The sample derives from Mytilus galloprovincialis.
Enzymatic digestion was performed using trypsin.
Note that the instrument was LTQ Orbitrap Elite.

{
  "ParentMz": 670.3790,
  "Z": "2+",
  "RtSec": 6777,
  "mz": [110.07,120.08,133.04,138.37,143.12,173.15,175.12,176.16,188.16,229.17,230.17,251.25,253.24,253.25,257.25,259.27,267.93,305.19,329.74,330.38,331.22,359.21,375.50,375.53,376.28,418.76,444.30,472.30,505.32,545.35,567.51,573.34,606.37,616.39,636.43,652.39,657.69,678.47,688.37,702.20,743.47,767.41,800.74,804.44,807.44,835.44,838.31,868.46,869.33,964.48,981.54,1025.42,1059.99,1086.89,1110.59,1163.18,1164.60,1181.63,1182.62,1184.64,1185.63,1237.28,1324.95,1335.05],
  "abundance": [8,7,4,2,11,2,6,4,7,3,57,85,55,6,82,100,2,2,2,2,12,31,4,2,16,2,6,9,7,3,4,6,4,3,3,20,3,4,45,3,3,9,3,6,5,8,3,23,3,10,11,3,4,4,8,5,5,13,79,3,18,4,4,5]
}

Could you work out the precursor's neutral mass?
1338.743 Da, i.e. (m/z − 1.00728) × 2.

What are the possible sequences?
[+229.1629]-EITDFEK[+229.1629], probability 99%

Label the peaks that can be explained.
immonium F 120.08 | whole tag 230.17 | a1 331.22 | b1 359.21 | y1 376.28 | a2 444.30 | b2 472.30 | y2 505.32 | a3 545.35 | b3 573.34 | y3 652.39 | b4 688.37 | y4 767.41 | b5 835.44 | y5 868.46 | b6 964.48 | y6 981.54

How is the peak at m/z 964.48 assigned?
m/z: 964.48 | Ion: b6 | Description: the first 6 residues (EITDFE), charge 1+

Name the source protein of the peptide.
Centromere protein J (MGAL_10B004418, A0A8B6C506), residues 1298 to 1304.

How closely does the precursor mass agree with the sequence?
Using the theoretical m/z of 670.3791, one obtains an error of -0.2 ppm.